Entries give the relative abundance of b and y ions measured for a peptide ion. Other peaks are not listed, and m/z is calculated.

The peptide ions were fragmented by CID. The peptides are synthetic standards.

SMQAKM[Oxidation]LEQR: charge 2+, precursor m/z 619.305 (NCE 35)
175.119	3	y(1)
219.080	8	b(2)
273.639	1	b(5)^2
303.178	100	y(2)
346.673	1	y(5)^2
347.138	25	b(3)
347.157	25	b(6)^2
410.721	7	y(6)^2
418.175	36	b(4)
432.220	22	y(3)
446.239	13	y(7)^2
468.220	1	b(8)^2
510.269	47	y(8)^2
532.249	3	b(9)^2
545.304	45	y(4)
546.270	26	b(5)
575.789	16	y(9)^2
692.340	73	y(5)
693.306	32	b(6)
806.390	10	b(7)
820.435	53	y(6)
891.472	66	y(7)
935.432	56	b(8)
1019.530	18	y(8)
1063.491	9	b(9)

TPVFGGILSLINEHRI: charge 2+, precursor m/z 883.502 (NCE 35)
288.203	6	y(2)
298.176	4	b(3)
425.262	17	y(3)
445.245	4	b(4)
491.277	1	y(8)^2
502.266	1	b(5)
547.819	1	y(9)^2
554.305	5	y(4)
559.287	4	b(6)
604.362	1	y(10)^2
632.872	3	y(11)^2
661.383	6	y(12)^2
668.347	43	y(5)
672.372	17	b(7)
734.917	35	y(13)^2
781.432	39	y(6)
784.451	23	y(14)^2
785.456	16	b(8)
817.954	100	b(15)^2
832.978	16	y(15)^2
872.488	3	b(9)
894.516	20	y(7)
981.548	69	y(8)
985.572	6	b(10)
1094.632	66	y(9)
1098.656	8	b(11)
1207.716	10	y(10)
1212.699	3	b(12)
1264.737	20	y(11)
1321.759	45	y(12)
1341.741	4	b(13)
1468.827	23	y(13)
1478.800	7	b(14)
1567.896	2	y(14)
1664.948	1	y(15)

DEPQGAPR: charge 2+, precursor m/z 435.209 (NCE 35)
175.119	1	y(1)
245.077	7	b(2)
264.648	1	y(5)^2
272.172	4	y(2)
313.174	100	y(6)^2
342.130	1	b(3)
343.209	1	y(3)
377.696	1	y(7)^2
400.230	6	y(4)
470.188	2	b(4)
527.210	2	b(5)
528.289	2	y(5)
598.247	3	b(6)
625.342	16	y(6)
695.299	1	b(7)

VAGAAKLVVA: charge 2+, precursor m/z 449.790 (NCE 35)
171.113	15	b(2)
189.123	14	y(2)
228.134	4	b(3)
265.189	1	y(5)^2
288.192	1	y(3)
299.171	9	b(4)
336.226	1	y(7)^2
355.732	8	b(8)^2
364.737	1	y(8)^2
370.208	12	b(5)
400.255	2	y(9)^2
401.276	1	y(4)
405.266	100	b(9)^2
498.303	3	b(6)
529.371	7	y(5)
600.408	21	y(6)
611.388	4	b(7)
671.445	3	y(7)
710.456	65	b(8)
728.466	56	y(8)
799.504	5	y(9)
809.524	27	b(9)

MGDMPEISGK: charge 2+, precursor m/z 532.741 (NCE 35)
189.069	4	b(2)
204.134	2	y(2)
291.166	11	y(3)
304.096	30	b(3)
315.676	1	y(6)^2
381.197	1	y(7)^2
404.250	4	y(4)
435.137	18	b(4)
438.710	1	y(8)^2
467.221	1	y(9)^2
533.293	1	y(5)
630.346	100	y(6)
661.232	3	b(6)
761.386	16	y(7)
774.316	7	b(7)
861.348	2	b(8)
876.413	20	y(8)
918.370	1	b(9)
933.435	36	y(9)

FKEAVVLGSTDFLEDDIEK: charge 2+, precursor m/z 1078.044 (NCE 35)
389.239	4	y(3)
405.213	5	b(3)
466.266	1	b(9)^2
476.250	2	b(4)
504.266	9	y(4)
562.261	2	y(9)^2
574.303	1	b(11)^2
575.319	19	b(5)
619.293	8	y(5)
656.301	3	y(11)^2
674.387	21	b(6)
704.380	10	b(13)^2
741.354	1	y(13)^2
748.336	9	y(6)
768.901	2	b(14)^2
787.471	37	b(7)
790.888	4	y(14)^2
844.493	17	b(8)
861.420	9	y(7)
931.525	8	b(9)
1004.510	6	y(18)^2
1004.991	6	b(18)^2
1008.488	20	y(8)
1032.572	12	b(10)
1123.515	13	y(9)
1147.599	16	b(11)
1224.563	19	y(10)
1294.668	9	b(12)
1311.595	26	y(11)
1368.617	100	y(12)
1407.752	8	b(13)
1481.701	54	y(13)
1536.794	7	b(14)
1580.769	47	y(14)
1651.821	11	b(15)
1679.837	6	y(15)
1750.875	5	y(16)
1766.848	4	b(16)
1879.917	11	y(17)
1879.932	11	b(17)

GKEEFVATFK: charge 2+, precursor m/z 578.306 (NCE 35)
186.124	17	b(2)
283.171	1	y(5)^2
294.181	12	y(2)
296.142	1	b(5)^2
315.166	46	b(3)
381.195	6	b(7)^2
395.229	81	y(3)
421.226	1	y(7)^2
444.209	38	b(4)
466.266	81	y(4)
485.748	6	y(8)^2
549.795	20	y(9)^2
565.334	26	y(5)
591.277	9	b(5)
690.346	25	b(6)
712.403	30	y(6)
761.383	19	b(7)
841.445	55	y(7)
862.430	14	b(8)
970.488	100	y(8)
1009.499	19	b(9)
1098.583	1	y(9)

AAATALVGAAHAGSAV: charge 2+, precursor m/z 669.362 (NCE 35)
189.123	1	y(2)
214.119	1	b(3)
276.155	2	y(3)
315.166	3	b(4)
333.177	2	y(4)
342.177	1	y(8)^2
386.203	7	b(5)
404.214	7	y(5)
420.222	1	y(10)^2
467.759	3	b(11)^2
476.764	1	y(11)^2
499.287	15	b(6)
503.277	2	b(12)^2
512.283	1	y(12)^2
531.788	14	b(13)^2
541.273	27	y(6)
562.807	2	y(13)^2
575.304	29	b(14)^2
598.325	48	y(14)^2
598.356	48	b(7)
610.823	26	b(15)^2
612.310	28	y(7)
655.377	16	b(8)
683.347	25	y(8)
726.414	16	b(9)
740.369	100	y(9)
797.452	19	b(10)
839.437	33	y(10)
934.510	20	b(11)
952.521	16	y(11)
1005.548	10	b(12)
1023.558	5	y(12)
1062.569	12	b(13)
1124.606	1	y(13)
1149.601	14	b(14)
1195.643	1	y(14)
1220.638	3	b(15)

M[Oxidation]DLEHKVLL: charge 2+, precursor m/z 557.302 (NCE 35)
236.678	1	y(4)^2
245.186	14	y(2)
263.070	8	b(2)
305.208	1	y(5)^2
344.254	2	y(3)
376.154	10	b(3)
385.679	3	b(6)^2
426.271	46	y(7)^2
435.213	20	b(7)^2
472.349	11	y(4)
483.785	8	y(8)^2
491.755	100	b(8)^2
505.196	7	b(4)
609.408	12	y(5)
642.255	7	b(5)
738.451	6	y(6)
770.350	9	b(6)
851.535	11	y(7)
869.419	21	b(7)
966.562	1	y(8)
982.503	5	b(8)

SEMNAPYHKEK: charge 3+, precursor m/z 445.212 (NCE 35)
147.113	1	y(1)
217.082	12	b(2)
271.158	1	y(4)^2
276.155	1	y(2)
348.122	1	b(3)
352.690	1	y(5)^2
401.216	2	y(6)^2
404.250	1	y(3)
436.735	3	y(7)^2
462.165	1	b(4)
465.692	1	b(8)^2
493.756	12	y(8)^2
529.740	1	b(9)^2
541.309	1	y(4)
559.277	100	y(9)^2
594.261	1	b(10)^2
623.798	3	y(10)^2
704.373	1	y(5)
793.319	1	b(7)
801.425	1	y(6)
872.462	1	y(7)
930.377	1	b(8)
986.505	1	y(8)
1058.472	1	b(9)

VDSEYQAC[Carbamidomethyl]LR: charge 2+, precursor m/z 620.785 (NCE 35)
175.119	2	y(1)
215.103	13	b(2)
288.203	15	y(2)
302.135	8	b(3)
324.168	1	y(5)^2
405.700	9	y(6)^2
431.177	17	b(4)
448.234	58	y(3)
470.221	1	y(7)^2
513.737	60	y(8)^2
519.271	93	y(4)
571.251	11	y(9)^2
594.241	27	b(5)
647.329	79	y(5)
722.299	29	b(6)
793.336	26	b(7)
810.393	100	y(6)
939.435	17	y(7)
953.367	10	b(8)
1026.467	53	y(8)
1066.451	21	b(9)
1141.494	10	y(9)

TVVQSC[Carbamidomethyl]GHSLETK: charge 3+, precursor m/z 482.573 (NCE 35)
147.113	1	y(1)
189.105	1	y(3)^2
201.123	24	b(2)
248.160	5	y(2)
289.163	1	y(5)^2
300.192	3	b(3)
357.693	1	y(6)^2
377.203	1	y(3)
386.203	1	y(7)^2
428.250	1	b(4)
435.200	1	b(8)^2
466.219	2	y(8)^2
490.287	1	y(4)
509.735	14	y(9)^2
515.282	1	b(5)
535.258	1	b(10)^2
577.319	1	y(5)
599.780	3	b(11)^2
623.298	100	y(11)^2
650.304	1	b(12)^2
672.832	4	y(12)^2
675.313	1	b(6)
714.378	1	y(6)
732.334	1	b(7)
771.400	1	y(7)
869.393	1	b(8)
931.430	1	y(8)
956.425	1	b(9)
1018.462	2	y(9)
1069.510	1	b(10)

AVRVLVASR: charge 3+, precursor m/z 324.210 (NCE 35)
164.111	1	b(3)^2
167.098	9	y(3)^2
171.113	5	b(2)
175.119	3	y(1)
213.645	10	b(4)^2
216.632	25	y(4)^2
262.151	16	y(2)
270.187	56	b(5)^2
273.174	3	y(5)^2
319.721	1	b(6)^2
327.214	2	b(3)
333.188	100	y(3)
355.240	10	b(7)^2
398.756	2	b(8)^2
400.759	23	y(7)^2
426.282	15	b(4)
432.257	47	y(4)
450.293	5	y(8)^2
539.366	46	b(5)
545.341	1	y(5)
638.435	5	b(6)
644.409	1	y(6)
709.472	1	b(7)